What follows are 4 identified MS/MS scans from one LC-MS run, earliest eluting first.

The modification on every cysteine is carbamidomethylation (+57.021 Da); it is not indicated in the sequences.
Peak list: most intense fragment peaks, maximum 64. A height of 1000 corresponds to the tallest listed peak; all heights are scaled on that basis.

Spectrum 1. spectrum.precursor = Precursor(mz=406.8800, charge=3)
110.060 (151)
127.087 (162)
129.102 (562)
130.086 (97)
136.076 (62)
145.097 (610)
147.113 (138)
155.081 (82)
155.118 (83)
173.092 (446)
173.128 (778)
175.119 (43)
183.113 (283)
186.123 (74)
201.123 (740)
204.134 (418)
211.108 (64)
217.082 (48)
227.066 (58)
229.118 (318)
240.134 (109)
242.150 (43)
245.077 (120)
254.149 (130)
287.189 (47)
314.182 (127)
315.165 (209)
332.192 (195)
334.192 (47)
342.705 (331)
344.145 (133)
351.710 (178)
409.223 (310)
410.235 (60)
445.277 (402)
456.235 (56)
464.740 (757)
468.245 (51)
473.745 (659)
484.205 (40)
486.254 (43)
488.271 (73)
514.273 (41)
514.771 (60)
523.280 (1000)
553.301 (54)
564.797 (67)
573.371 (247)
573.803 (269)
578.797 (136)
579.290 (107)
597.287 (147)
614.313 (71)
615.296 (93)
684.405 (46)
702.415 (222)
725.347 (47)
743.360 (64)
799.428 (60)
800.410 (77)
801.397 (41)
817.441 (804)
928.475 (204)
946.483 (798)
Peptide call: ATVEDEKLQGK at M+1 (confidence 0.90)
Assigned peaks:
147.113  y_1
204.134  y_2
332.192  y_3
445.277  y_4
573.371  y_5
287.189  y_5(2+)
702.415  y_6
351.710  y_6(2+)
817.441  y_7
409.223  y_7(2+)
946.483  y_8
473.745  y_8(2+)
523.280  y_9(2+)
573.803  y_10(2+)
173.092  b_2
129.102  y_1-H2O
130.086  y_1-NH3
186.123  y_2-H2O
314.182  y_3-H2O
315.165  y_3-NH3
684.405  y_6-H2O
342.705  y_6-H2O(2+)
799.428  y_7-H2O
800.410  y_7-NH3
928.475  y_8-H2O
464.740  y_8-H2O(2+)
514.273  y_9-H2O(2+)
514.771  y_9-NH3(2+)
564.797  y_10-H2O(2+)
155.081  b_2-H2O
254.149  b_3-H2O
145.097  a_2
173.128  internal TV-CO
183.113  internal TV-H2O
201.123  internal TV
211.108  internal VE-H2O
217.082  internal ED-CO
227.066  internal ED-H2O
229.118  internal VE
242.150  internal LQ
245.077  internal ED
344.145  internal VED
486.254  internal DEKL

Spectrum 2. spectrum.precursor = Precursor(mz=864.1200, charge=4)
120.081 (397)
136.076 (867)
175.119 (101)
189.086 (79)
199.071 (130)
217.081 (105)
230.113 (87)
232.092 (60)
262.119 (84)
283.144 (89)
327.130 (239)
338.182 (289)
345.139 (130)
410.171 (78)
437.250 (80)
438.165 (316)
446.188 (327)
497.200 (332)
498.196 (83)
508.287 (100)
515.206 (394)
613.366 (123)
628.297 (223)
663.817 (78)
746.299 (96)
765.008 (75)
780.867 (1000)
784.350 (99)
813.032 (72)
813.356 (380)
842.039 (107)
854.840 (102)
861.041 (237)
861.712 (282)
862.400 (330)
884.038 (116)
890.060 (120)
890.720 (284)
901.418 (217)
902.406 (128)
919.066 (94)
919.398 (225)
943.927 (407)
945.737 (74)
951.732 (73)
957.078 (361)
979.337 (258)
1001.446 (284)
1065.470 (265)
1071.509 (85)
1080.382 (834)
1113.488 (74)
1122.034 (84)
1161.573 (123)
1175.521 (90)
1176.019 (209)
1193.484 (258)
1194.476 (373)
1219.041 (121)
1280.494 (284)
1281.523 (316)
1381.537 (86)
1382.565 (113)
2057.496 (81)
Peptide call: [Gln->pyro-Glu]-QYYFNSSGSSGYQDYYPHGRPDHYEEAPR (confidence 0.99)
Assigned peaks:
175.119  y_1
901.418  y_7
1113.488  y_9
663.817  y_11(2+)
780.867  y_13(2+)
862.400  y_14(2+)
943.927  y_15(2+)
1001.446  y_16(2+)
1065.470  y_17(2+)
765.008  y_18(3+)
1175.521  y_19(2+)
1219.041  y_20(2+)
813.032  y_20(3+)
842.039  y_21(3+)
861.041  y_22(3+)
890.060  y_23(3+)
919.066  y_24(3+)
957.078  y_25(3+)
438.165  b_3
813.356  b_21(3+)
951.732  b_24(3+)
410.171  a_3
232.092  internal SSG
262.119  internal FN
120.081  immonium F
136.076  immonium Y
919.398  y_24(3+) isotope
1176.019  y_19(2+) isotope

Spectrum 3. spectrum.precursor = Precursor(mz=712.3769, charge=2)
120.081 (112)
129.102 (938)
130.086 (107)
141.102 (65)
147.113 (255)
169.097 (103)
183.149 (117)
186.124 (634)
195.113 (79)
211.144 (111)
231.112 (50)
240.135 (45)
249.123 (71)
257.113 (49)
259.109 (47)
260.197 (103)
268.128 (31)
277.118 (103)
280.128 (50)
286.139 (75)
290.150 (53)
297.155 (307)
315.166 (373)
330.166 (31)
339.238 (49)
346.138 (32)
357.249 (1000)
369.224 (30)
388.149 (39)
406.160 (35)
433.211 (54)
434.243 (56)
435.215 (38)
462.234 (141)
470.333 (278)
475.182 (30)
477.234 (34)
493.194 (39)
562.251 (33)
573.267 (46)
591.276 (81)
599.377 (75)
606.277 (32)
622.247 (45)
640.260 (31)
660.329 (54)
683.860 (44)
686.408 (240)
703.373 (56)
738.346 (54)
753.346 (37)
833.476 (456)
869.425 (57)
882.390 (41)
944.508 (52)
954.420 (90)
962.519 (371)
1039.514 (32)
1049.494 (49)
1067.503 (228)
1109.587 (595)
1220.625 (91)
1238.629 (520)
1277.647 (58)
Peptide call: GKEFEFSQ[Deamidated]LPLK (confidence 0.99)
Assigned peaks:
147.113  y_1
260.197  y_2
357.249  y_3
470.333  y_4
599.377  y_5
686.408  y_6
833.476  y_7
962.519  y_8
1109.587  y_9
1238.629  y_10
683.860  y_11(2+)
186.124  b_2
315.166  b_3
462.234  b_4
591.276  b_5
738.346  b_6
954.420  b_8
1067.503  b_9
1277.647  b_11
129.102  y_1-H2O
130.086  y_1-NH3
339.238  y_3-H2O
944.508  y_8-H2O
1220.625  y_10-H2O
169.097  b_2-NH3
297.155  b_3-H2O
573.267  b_5-H2O
1049.494  b_9-H2O
1039.514  a_9
703.373  parent-H2O(2+)
183.149  internal LP-CO
211.144  internal LP
249.123  internal EF-CO
259.109  internal EF-H2O
277.118  internal EF
330.166  internal SQ[Deamidated]L
388.149  internal EFE-H2O
406.160  internal EFE
477.234  internal FSQ[Deamidated]L
493.194  internal EFSQ[Deamidated]
120.081  immonium F

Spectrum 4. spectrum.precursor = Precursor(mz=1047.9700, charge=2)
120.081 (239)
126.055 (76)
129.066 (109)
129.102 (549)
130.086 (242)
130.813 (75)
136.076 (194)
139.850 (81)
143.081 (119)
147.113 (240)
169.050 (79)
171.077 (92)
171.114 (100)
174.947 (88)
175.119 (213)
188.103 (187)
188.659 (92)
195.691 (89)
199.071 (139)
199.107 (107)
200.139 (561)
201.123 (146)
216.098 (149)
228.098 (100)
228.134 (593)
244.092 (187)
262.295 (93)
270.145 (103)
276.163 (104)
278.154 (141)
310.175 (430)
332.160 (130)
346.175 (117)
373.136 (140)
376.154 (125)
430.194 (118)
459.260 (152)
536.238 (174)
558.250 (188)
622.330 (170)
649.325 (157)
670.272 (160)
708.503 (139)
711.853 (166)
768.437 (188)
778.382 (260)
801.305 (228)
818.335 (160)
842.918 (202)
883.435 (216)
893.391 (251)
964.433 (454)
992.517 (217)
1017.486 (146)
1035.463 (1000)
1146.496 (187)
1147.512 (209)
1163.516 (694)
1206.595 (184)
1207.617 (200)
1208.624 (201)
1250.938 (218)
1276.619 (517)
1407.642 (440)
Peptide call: NLSNEEMIQAADELEEMK at M+1 (confidence 0.90)
Assigned peaks:
147.113  y_1
278.154  y_2
536.238  y_4
649.325  y_5
893.391  y_7
964.433  y_8
1035.463  y_9
1163.516  y_10
1276.619  y_11
1407.642  y_12
228.134  b_2
558.250  b_5
818.335  b_7
129.102  y_1-H2O
130.086  y_1-NH3
1146.496  y_10-NH3
670.272  b_6-NH3
801.305  b_7-NH3
200.139  a_2
143.081  internal AA
201.123  internal LS
216.098  internal NE-CO
244.092  internal NE
373.136  internal NEE

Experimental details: The biological source of the sample is Homo sapiens. The protein sample was treated with trypsin for digestion. Ion dissociation was performed by HCD.